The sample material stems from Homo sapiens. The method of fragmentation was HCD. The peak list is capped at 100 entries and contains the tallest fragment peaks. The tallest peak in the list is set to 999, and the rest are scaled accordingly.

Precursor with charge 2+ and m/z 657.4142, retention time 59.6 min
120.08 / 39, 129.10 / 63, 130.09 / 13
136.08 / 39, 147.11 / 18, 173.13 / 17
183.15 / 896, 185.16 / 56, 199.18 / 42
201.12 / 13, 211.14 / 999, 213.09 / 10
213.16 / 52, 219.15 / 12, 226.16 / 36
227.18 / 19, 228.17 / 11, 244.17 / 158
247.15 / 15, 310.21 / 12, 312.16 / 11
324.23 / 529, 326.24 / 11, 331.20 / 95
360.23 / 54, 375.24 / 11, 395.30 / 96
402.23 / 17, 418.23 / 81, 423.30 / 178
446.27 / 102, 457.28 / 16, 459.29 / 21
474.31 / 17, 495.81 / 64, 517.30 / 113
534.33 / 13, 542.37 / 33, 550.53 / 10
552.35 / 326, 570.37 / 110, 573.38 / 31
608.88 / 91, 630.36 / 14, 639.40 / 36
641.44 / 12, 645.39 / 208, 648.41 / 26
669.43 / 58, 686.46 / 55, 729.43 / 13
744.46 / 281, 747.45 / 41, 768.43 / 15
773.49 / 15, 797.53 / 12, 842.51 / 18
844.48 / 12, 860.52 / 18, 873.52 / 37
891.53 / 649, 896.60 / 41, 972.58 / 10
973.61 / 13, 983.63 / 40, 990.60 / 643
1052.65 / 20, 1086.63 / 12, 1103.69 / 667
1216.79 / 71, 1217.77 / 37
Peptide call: PIIVFVKVSSPK
Confidence in the match: high, 99%
Runners-up: none in contention
Formula: C64H108N14O15 | Calculated monoisotopic mass: 1312.8119 Da | Error: +1.5 ppm | Intensity explained: 93% | Bond coverage: 11 of 11 | Protein: Voltage-dependent L-type calcium channel subunit beta-3 (CACNB3, P54284) | Location: 287-298 | Stretches of unproven order: none
Labelled peaks: {"147.11": "y1", "244.17": "y2", "331.20": "y3", "418.23": "y4", "517.30": "y5", "645.39": "y6", "744.46": "y7", "891.53": "y8", "446.27": "y8++", "990.60": "y9", "495.81": "y9++", "1103.69": "y10", "552.35": "y10++", "608.88": "y11++", "211.14": "b2", "324.23": "b3", "423.30": "b4", "570.37": "b5", "669.43": "b6", "797.53": "b7", "896.60": "b8", "983.63": "b9", "129.10": "y1-H2O", "130.09": "y1-NH3", "226.16": "y2-H2O", "873.52": "y8-H2O", "972.58": "y9-H2O", "1052.65": "b10-H2O", "183.15": "a2", "395.30": "a4", "542.37": "a5", "641.44": "a6", "648.41": "p-H2O++", "185.16": "IV-CO internal", "199.18": "II-CO internal", "213.16": "IV internal", "219.15": "VF-CO internal", "227.18": "II internal", "228.17": "VK internal", "247.15": "VF internal", "360.23": "IVF internal", "375.24": "FVK internal", "402.23": "KVSS internal", "459.29": "IVFV internal", "474.31": "VFVK internal", "120.08": "imm(F)"}